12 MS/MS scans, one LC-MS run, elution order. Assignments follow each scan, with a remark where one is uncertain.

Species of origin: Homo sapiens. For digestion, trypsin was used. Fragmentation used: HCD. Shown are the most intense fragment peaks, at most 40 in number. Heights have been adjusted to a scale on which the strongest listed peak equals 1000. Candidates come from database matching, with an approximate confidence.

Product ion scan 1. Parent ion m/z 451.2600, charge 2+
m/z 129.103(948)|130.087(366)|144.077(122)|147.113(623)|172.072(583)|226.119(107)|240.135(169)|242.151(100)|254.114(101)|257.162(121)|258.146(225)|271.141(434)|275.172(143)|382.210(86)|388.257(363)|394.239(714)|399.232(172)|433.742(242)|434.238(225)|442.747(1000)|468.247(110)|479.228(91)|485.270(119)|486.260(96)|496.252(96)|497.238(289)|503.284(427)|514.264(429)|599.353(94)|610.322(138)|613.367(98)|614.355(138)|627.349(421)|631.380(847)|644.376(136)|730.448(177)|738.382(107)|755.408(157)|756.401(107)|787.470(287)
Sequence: NGVKDIQK
Confidence: 99%
Other possibilities: none
Matched intensity: 89%
Organism: Homo sapiens
Measured neutral mass: 900.505 Da
Peaks accounted for:
m/z 129.103(948) [y1-H2O]|130.087(366) [y1-NH3]|144.077(122) [a2]|147.113(623) [y1]|172.072(583) [b2]|226.119(107) [unknown]|240.135(169) [unknown]|242.151(100) [internal-IQ]|254.114(101) [b3-NH3]|257.162(121) [y2-H2O]|258.146(225) [y2-NH3]|271.141(434) [b3]|275.172(143) [y2]|382.210(86) [b4-NH3]|388.257(363) [y3]|394.239(714) [y7++]|399.232(172) [b4]|433.742(242) [unknown]|434.238(225) [unknown]|442.747(1000) [prec-NH3++]|468.247(110) [unknown]|479.228(91) [unknown]|485.270(119) [y4-H2O]|486.260(96) [y4-NH3]|496.252(96) [b5-H2O]|497.238(289) [b5-NH3]|503.284(427) [y4]|514.264(429) [b5]|599.353(94) [a6]|610.322(138) [b6-NH3]|613.367(98) [y5-H2O]|614.355(138) [y5-NH3]|627.349(421) [b6]|631.380(847) [y5]|644.376(136) [unknown]|730.448(177) [y6]|738.382(107) [b7-NH3]|755.408(157) [b7]|756.401(107) [unknown]|787.470(287) [y7]

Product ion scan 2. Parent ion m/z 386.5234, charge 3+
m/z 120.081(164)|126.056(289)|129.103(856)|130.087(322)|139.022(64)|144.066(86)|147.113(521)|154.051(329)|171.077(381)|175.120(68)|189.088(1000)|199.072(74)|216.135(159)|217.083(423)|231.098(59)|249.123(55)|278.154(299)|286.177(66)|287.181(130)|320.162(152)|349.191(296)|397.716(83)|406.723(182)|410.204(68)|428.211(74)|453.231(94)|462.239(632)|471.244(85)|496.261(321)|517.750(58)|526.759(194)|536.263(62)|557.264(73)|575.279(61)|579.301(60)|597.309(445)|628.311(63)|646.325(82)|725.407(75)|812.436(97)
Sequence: SEESKTFAMK
Confidence: 99%
Other possibilities: none
Matched intensity: 76%
Organism: Homo sapiens
Measured neutral mass: 1156.548 Da
Peaks accounted for:
m/z 120.081(164) [imm(F)]|126.056(289) [unknown]|129.103(856) [y1-H2O]|130.087(322) [y1-NH3]|139.022(64) [unknown]|144.066(86) [unknown]|147.113(521) [y1]|154.051(329) [unknown]|171.077(381) [unknown]|175.120(68) [unknown]|189.088(1000) [a2]|199.072(74) [b2-H2O]|216.135(159) [internal-SK]|217.083(423) [b2]|231.098(59) [unknown]|249.123(55) [internal-TF]|278.154(299) [y2]|286.177(66) [unknown]|287.181(130) [unknown]|320.162(152) [internal-TFA]|349.191(296) [y3]|397.716(83) [y7-H2O++]|406.723(182) [y7++]|410.204(68) [unknown]|428.211(74) [unknown]|453.231(94) [unknown]|462.239(632) [y8-H2O++]|471.244(85) [y8++]|496.261(321) [y4]|517.750(58) [unknown]|526.759(194) [y9-H2O++]|536.263(62) [unknown]|557.264(73) [unknown]|575.279(61) [unknown]|579.301(60) [y5-H2O]|597.309(445) [y5]|628.311(63) [unknown]|646.325(82) [unknown]|725.407(75) [y6]|812.436(97) [y7]

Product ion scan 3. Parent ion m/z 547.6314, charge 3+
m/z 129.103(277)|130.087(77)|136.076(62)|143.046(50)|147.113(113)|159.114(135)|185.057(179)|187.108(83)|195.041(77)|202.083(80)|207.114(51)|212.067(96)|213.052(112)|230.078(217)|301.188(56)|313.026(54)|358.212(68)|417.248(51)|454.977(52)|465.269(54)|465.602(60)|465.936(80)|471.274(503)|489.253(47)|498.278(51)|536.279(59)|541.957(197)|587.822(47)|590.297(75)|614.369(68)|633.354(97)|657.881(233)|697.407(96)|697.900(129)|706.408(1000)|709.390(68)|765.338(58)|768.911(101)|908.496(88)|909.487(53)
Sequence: DNPSERLGNLKNGVK
Confidence: 90%
Other possibilities: none
Matched intensity: 64%
Organism: Homo sapiens
Measured neutral mass: 1639.872 Da
Peaks accounted for:
m/z 129.103(277) [y1-H2O]|130.087(77) [y1-NH3]|136.076(62) [unknown]|143.046(50) [unknown]|147.113(113) [y1]|159.114(135) [unknown]|185.057(179) [unknown]|187.108(83) [unknown]|195.041(77) [unknown]|202.083(80) [a2]|207.114(51) [unknown]|212.067(96) [b2-H2O]|213.052(112) [b2-NH3]|230.078(217) [b2]|301.188(56) [unknown]|313.026(54) [unknown]|358.212(68) [unknown]|417.248(51) [y4]|454.977(52) [unknown]|465.269(54) [unknown]|465.602(60) [unknown]|465.936(80) [unknown]|471.274(503) [y13+++]|489.253(47) [unknown]|498.278(51) [unknown]|536.279(59) [unknown]|541.957(197) [prec-NH3+++]|587.822(47) [unknown]|590.297(75) [unknown]|614.369(68) [y11++]|633.354(97) [unknown]|657.881(233) [y12++]|697.407(96) [y13-H2O++]|697.900(129) [y13-NH3++]|706.408(1000) [y13++]|709.390(68) [unknown]|765.338(58) [unknown]|768.911(101) [unknown]|908.496(88) [unknown]|909.487(53) [unknown]

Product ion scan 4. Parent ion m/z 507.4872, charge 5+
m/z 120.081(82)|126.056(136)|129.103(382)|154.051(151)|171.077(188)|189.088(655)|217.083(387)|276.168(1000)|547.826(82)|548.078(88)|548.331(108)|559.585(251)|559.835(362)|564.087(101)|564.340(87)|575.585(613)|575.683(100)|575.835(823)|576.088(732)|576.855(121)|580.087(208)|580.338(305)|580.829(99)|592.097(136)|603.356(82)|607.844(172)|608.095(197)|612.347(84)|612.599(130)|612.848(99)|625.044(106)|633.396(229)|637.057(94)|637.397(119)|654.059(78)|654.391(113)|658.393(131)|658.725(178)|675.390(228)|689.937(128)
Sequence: SEESKTFAM[Oxidation]KILKKRHIVDTR
Confidence: 90%
Other possibilities: none
Matched intensity: 33%
Organism: Homo sapiens
Measured neutral mass: 2532.400 Da
Peaks accounted for:
m/z 120.081(82) [imm(F)]|126.056(136) [unknown]|129.103(382) [unknown]|154.051(151) [unknown]|171.077(188) [unknown]|189.088(655) [a2]|217.083(387) [b2]|276.168(1000) [y2]|547.826(82) [unknown]|548.078(88) [unknown]|548.331(108) [unknown]|559.585(251) [unknown]|559.835(362) [unknown]|564.087(101) [unknown]|564.340(87) [unknown]|575.585(613) [unknown]|575.683(100) [y14+++]|575.835(823) [unknown]|576.088(732) [unknown]|576.855(121) [y9++]|580.087(208) [unknown]|580.338(305) [unknown]|580.829(99) [unknown]|592.097(136) [unknown]|603.356(82) [y5]|607.844(172) [unknown]|608.095(197) [unknown]|612.347(84) [unknown]|612.599(130) [unknown]|612.848(99) [unknown]|625.044(106) [unknown]|633.396(229) [y10++]|637.057(94) [unknown]|637.397(119) [unknown]|654.059(78) [unknown]|654.391(113) [unknown]|658.393(131) [y16+++]|658.725(178) [y16+++ 13C]|675.390(228) [unknown]|689.937(128) [y11++]

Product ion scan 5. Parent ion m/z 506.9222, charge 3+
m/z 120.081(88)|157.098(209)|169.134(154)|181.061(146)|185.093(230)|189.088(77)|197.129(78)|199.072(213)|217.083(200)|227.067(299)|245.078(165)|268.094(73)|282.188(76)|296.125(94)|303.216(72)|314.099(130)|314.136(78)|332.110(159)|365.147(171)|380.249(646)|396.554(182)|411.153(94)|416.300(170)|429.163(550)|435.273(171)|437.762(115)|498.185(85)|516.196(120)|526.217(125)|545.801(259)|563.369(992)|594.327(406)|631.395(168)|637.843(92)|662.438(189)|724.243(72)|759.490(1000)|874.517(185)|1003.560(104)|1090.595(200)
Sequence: EN[Deamidated]SLAEDKDGRRK
Confidence: 90%
Other possibilities: none
Matched intensity: 20%
Organism: Homo sapiens
Measured neutral mass: 1517.745 Da
Peaks accounted for:
m/z 120.081(88) [unknown]|157.098(209) [unknown]|169.134(154) [unknown]|181.061(146) [unknown]|185.093(230) [unknown]|189.088(77) [unknown]|197.129(78) [unknown]|199.072(213) [unknown]|217.083(200) [a2]|227.067(299) [b2-H2O]|245.078(165) [b2]|268.094(73) [unknown]|282.188(76) [unknown]|296.125(94) [unknown]|303.216(72) [y2]|314.099(130) [b3-H2O]|314.136(78) [unknown]|332.110(159) [b3]|365.147(171) [unknown]|380.249(646) [unknown]|396.554(182) [y10+++]|411.153(94) [unknown]|416.300(170) [unknown]|429.163(550) [unknown]|435.273(171) [unknown]|437.762(115) [unknown]|498.185(85) [unknown]|516.196(120) [unknown]|526.217(125) [unknown]|545.801(259) [unknown]|563.369(992) [unknown]|594.327(406) [y10++]|631.395(168) [unknown]|637.843(92) [y11++]|662.438(189) [unknown]|724.243(72) [unknown]|759.490(1000) [unknown]|874.517(185) [unknown]|1003.560(104) [unknown]|1090.595(200) [unknown]

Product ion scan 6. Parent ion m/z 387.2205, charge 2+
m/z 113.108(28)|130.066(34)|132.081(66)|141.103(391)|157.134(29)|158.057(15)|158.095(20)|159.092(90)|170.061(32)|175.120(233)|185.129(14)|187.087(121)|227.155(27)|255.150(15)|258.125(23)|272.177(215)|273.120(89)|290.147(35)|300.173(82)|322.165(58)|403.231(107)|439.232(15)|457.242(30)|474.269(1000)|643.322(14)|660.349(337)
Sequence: LWAIDR
Confidence: 99%
Other possibilities: none
Matched intensity: 76%
Organism: Homo sapiens
Measured neutral mass: 772.426 Da
Peaks accounted for:
m/z 113.108(28) [unknown]|130.066(34) [unknown]|132.081(66) [unknown]|141.103(391) [unknown]|157.134(29) [internal-AI-CO]|158.057(15) [unknown]|158.095(20) [y1-NH3]|159.092(90) [imm(W)]|170.061(32) [unknown]|175.120(233) [y1]|185.129(14) [internal-AI]|187.087(121) [unknown]|227.155(27) [unknown]|255.150(15) [unknown]|258.125(23) [internal-WA]|272.177(215) [a2]|273.120(89) [y2-NH3]|290.147(35) [y2]|300.173(82) [b2]|322.165(58) [y5-NH3++]|403.231(107) [y3]|439.232(15) [unknown]|457.242(30) [y4-NH3]|474.269(1000) [y4]|643.322(14) [y5-NH3]|660.349(337) [y5]

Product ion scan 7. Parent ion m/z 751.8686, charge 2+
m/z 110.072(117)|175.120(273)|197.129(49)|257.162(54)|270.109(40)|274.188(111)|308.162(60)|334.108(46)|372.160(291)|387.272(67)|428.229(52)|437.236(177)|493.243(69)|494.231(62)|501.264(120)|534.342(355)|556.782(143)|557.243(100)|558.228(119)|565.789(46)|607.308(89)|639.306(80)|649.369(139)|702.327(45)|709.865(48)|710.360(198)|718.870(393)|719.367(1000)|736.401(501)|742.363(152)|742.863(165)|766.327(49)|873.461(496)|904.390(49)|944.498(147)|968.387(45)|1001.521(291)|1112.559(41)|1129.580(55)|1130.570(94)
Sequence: QIMQ[Deamidated]GAHSDFIVR
Confidence: 55%
Other possibilities: Q[Deamidated]IMQGAHSDFIVR 25%; QIMQGAHSDFIVR isolated at M+1 10%
Organism: Homo sapiens
Measured neutral mass: 1501.723 Da
Peaks accounted for for the first candidate:
m/z 110.072(117) [imm(H)]|175.120(273) [y1]|197.129(49) [unknown]|257.162(54) [y2-NH3]|270.109(40) [unknown]|274.188(111) [y2]|308.162(60) [unknown]|334.108(46) [unknown]|372.160(291) [unknown]|387.272(67) [y3]|428.229(52) [y7-H2O++]|437.236(177) [y7++]|493.243(69) [unknown]|494.231(62) [unknown]|501.264(120) [y9++]|534.342(355) [y4]|556.782(143) [y10-H2O++]|557.243(100) [unknown]|558.228(119) [unknown]|565.789(46) [y10++]|607.308(89) [unknown]|639.306(80) [unknown]|649.369(139) [y5]|702.327(45) [unknown]|709.865(48) [unknown]|710.360(198) [unknown]|718.870(393) [unknown]|719.367(1000) [unknown]|736.401(501) [y6]|742.363(152) [unknown]|742.863(165) [unknown]|766.327(49) [unknown]|873.461(496) [y7]|904.390(49) [unknown]|944.498(147) [y8]|968.387(45) [unknown]|1001.521(291) [y9]|1112.559(41) [y10-H2O]|1129.580(55) [unknown]|1130.570(94) [y10]

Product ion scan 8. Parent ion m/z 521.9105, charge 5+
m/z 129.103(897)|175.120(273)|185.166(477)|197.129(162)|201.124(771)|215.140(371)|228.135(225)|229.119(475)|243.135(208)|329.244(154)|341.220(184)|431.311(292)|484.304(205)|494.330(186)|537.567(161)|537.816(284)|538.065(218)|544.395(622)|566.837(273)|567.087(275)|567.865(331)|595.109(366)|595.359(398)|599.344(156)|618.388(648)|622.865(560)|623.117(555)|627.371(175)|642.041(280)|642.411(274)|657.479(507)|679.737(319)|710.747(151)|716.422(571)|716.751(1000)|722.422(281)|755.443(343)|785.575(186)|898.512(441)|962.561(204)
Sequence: VELVQLKSEESKTFAMKILKKR
Confidence: 99%
Other possibilities: none
Matched intensity: 53%
Organism: Homo sapiens
Measured neutral mass: 2604.516 Da
Peaks accounted for:
m/z 129.103(897) [unknown]|175.120(273) [y1]|185.166(477) [unknown]|197.129(162) [unknown]|201.124(771) [a2]|215.140(371) [internal-EL-CO]|228.135(225) [internal-VQ]|229.119(475) [b2]|243.135(208) [internal-EL]|329.244(154) [y5++]|341.220(184) [internal-LVQ]|431.311(292) [y3]|484.304(205) [y12+++]|494.330(186) [y8++]|537.567(161) [unknown]|537.816(284) [unknown]|538.065(218) [unknown]|544.395(622) [y4]|566.837(273) [unknown]|567.087(275) [unknown]|567.865(331) [y9++]|595.109(366) [unknown]|595.359(398) [unknown]|599.344(156) [y15+++]|618.388(648) [y10++]|622.865(560) [unknown]|623.117(555) [unknown]|627.371(175) [unknown]|642.041(280) [y16+++]|642.411(274) [unknown]|657.479(507) [y5]|679.737(319) [y17+++]|710.747(151) [unknown]|716.422(571) [unknown]|716.751(1000) [unknown]|722.422(281) [y18+++]|755.443(343) [y19+++]|785.575(186) [y6]|898.512(441) [y15++]|962.561(204) [y16++]

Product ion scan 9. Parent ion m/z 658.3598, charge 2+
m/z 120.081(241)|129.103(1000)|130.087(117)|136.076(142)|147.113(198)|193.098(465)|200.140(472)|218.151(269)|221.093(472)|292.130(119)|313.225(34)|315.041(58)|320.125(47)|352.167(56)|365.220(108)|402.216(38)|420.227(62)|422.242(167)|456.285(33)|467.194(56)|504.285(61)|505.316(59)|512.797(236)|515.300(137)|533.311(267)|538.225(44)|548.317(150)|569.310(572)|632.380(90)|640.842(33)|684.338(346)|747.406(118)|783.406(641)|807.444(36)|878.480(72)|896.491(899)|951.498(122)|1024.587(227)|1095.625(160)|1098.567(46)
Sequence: GYAKLVDFGFAK
Confidence: 99%
Other possibilities: none
Matched intensity: 98%
Organism: Homo sapiens
Measured neutral mass: 1314.705 Da
Peaks accounted for:
m/z 120.081(241) [imm(F)]|129.103(1000) [y1-H2O]|130.087(117) [y1-NH3]|136.076(142) [imm(Y)]|147.113(198) [y1]|193.098(465) [a2]|200.140(472) [y2-H2O]|218.151(269) [y2]|221.093(472) [b2]|292.130(119) [b3]|313.225(34) [internal-AKL]|315.041(58) [unknown]|320.125(47) [internal-DFG]|352.167(56) [internal-FGF]|365.220(108) [y3]|402.216(38) [b4-H2O]|420.227(62) [b4]|422.242(167) [y4]|456.285(33) [internal-KLVD]|467.194(56) [internal-DFGF]|504.285(61) [y9-NH3++]|505.316(59) [a5]|512.797(236) [y9++]|515.300(137) [b5-H2O]|533.311(267) [b5]|538.225(44) [unknown]|548.317(150) [y10++]|569.310(572) [y5]|632.380(90) [b6]|640.842(33) [unknown]|684.338(346) [y6]|747.406(118) [b7]|783.406(641) [y7]|807.444(36) [unknown]|878.480(72) [y8-H2O]|896.491(899) [y8]|951.498(122) [b9]|1024.587(227) [y9]|1095.625(160) [y10]|1098.567(46) [b10]

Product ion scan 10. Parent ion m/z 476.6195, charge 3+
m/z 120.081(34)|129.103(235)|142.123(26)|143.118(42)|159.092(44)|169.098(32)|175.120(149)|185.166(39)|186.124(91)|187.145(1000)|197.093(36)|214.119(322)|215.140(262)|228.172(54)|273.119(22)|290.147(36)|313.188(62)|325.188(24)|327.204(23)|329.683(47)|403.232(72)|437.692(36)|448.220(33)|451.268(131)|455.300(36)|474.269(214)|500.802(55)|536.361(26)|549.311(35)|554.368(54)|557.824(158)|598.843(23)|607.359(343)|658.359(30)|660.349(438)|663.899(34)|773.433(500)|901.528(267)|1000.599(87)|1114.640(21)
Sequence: TLVNVKLWAIDR
Confidence: 99%
Other possibilities: none
Matched intensity: 87%
Organism: Homo sapiens
Measured neutral mass: 1426.837 Da
Peaks accounted for:
m/z 120.081(34) [unknown]|129.103(235) [unknown]|142.123(26) [unknown]|143.118(42) [unknown]|159.092(44) [imm(W)]|169.098(32) [unknown]|175.120(149) [y1]|185.166(39) [unknown]|186.124(91) [internal-VN-CO]|187.145(1000) [a2]|197.093(36) [unknown]|214.119(322) [internal-VN]|215.140(262) [b2]|228.172(54) [internal-VK]|273.119(22) [y2-NH3]|290.147(36) [y2]|313.188(62) [internal-VNV]|325.188(24) [unknown]|327.204(23) [internal-LVN]|329.683(47) [unknown]|403.232(72) [y3]|437.692(36) [unknown]|448.220(33) [unknown]|451.268(131) [y7++]|455.300(36) [internal-NVKL]|474.269(214) [y4]|500.802(55) [y8++]|536.361(26) [unknown]|549.311(35) [y9-NH3++]|554.368(54) [unknown]|557.824(158) [y9++]|598.843(23) [y10-NH3++]|607.359(343) [y10++]|658.359(30) [unknown]|660.349(438) [y5]|663.899(34) [y11++]|773.433(500) [y6]|901.528(267) [y7]|1000.599(87) [y8]|1114.640(21) [y9]

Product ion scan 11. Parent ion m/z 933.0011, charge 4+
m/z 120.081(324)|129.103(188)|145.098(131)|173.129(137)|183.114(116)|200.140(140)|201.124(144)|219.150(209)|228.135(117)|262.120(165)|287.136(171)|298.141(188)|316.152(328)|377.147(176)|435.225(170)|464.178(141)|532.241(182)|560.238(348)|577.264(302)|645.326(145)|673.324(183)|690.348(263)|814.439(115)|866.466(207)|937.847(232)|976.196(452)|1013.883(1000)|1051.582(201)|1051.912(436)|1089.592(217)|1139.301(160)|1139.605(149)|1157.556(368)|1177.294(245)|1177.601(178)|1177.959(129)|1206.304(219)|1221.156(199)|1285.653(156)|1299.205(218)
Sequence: LSDFNIIDTLGVGGFGRVELVQLKSEESKTFAMK
Confidence: 90%
Other possibilities: none
Matched intensity: 77%
Organism: Homo sapiens
Measured neutral mass: 3727.975 Da
Peaks accounted for:
m/z 120.081(324) [imm(F)]|129.103(188) [y1-H2O]|145.098(131) [unknown]|173.129(137) [a2]|183.114(116) [b2-H2O]|200.140(140) [internal-NI-CO]|201.124(144) [b2]|219.150(209) [unknown]|228.135(117) [internal-NI]|262.120(165) [internal-FN]|287.136(171) [unknown]|298.141(188) [b3-H2O]|316.152(328) [b3]|377.147(176) [internal-DFN]|435.225(170) [unknown]|464.178(141) [internal-SDFN]|532.241(182) [unknown]|560.238(348) [b5-NH3]|577.264(302) [b5]|645.326(145) [unknown]|673.324(183) [b6-NH3]|690.348(263) [b6]|814.439(115) [y22+++]|866.466(207) [y24+++]|937.847(232) [y26+++]|976.196(452) [y27+++]|1013.883(1000) [y28+++]|1051.582(201) [y29+++]|1051.912(436) [y29+++ 13C]|1089.592(217) [y30+++]|1139.301(160) [unknown]|1139.605(149) [unknown]|1157.556(368) [y10]|1177.294(245) [unknown]|1177.601(178) [unknown]|1177.959(129) [unknown]|1206.304(219) [unknown]|1221.156(199) [y22++]|1285.653(156) [y11]|1299.205(218) [y24++]

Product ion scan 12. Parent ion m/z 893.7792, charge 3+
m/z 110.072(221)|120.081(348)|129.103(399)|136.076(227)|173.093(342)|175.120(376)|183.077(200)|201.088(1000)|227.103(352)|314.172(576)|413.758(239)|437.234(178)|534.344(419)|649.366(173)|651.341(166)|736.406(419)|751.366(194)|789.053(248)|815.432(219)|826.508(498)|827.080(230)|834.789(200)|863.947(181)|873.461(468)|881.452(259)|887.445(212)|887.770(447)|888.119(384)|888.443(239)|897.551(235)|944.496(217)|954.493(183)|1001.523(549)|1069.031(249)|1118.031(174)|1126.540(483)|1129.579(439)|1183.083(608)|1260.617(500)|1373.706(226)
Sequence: [Acetyl]-QQEHIRSEKQIMQGAHSDFIVR
Confidence: 90%
Other possibilities: none
Matched intensity: 39%
Organism: Homo sapiens
Measured neutral mass: 2678.316 Da
Peaks accounted for:
m/z 110.072(221) [imm(H)]|120.081(348) [imm(F)]|129.103(399) [unknown]|136.076(227) [unknown]|173.093(342) [unknown]|175.120(376) [y1]|183.077(200) [unknown]|201.088(1000) [unknown]|227.103(352) [unknown]|314.172(576) [unknown]|413.758(239) [unknown]|437.234(178) [y7++]|534.344(419) [y4]|649.366(173) [y5]|651.341(166) [unknown]|736.406(419) [y6]|751.366(194) [unknown]|789.053(248) [unknown]|815.432(219) [y14++]|826.508(498) [unknown]|827.080(230) [unknown]|834.789(200) [unknown]|863.947(181) [unknown]|873.461(468) [y7]|881.452(259) [unknown]|887.445(212) [unknown]|887.770(447) [unknown]|888.119(384) [prec-NH3+++]|888.443(239) [unknown]|897.551(235) [unknown]|944.496(217) [y8]|954.493(183) [unknown]|1001.523(549) [y9]|1069.031(249) [unknown]|1118.031(174) [unknown]|1126.540(483) [unknown]|1129.579(439) [y10]|1183.083(608) [unknown]|1260.617(500) [y11]|1373.706(226) [y12]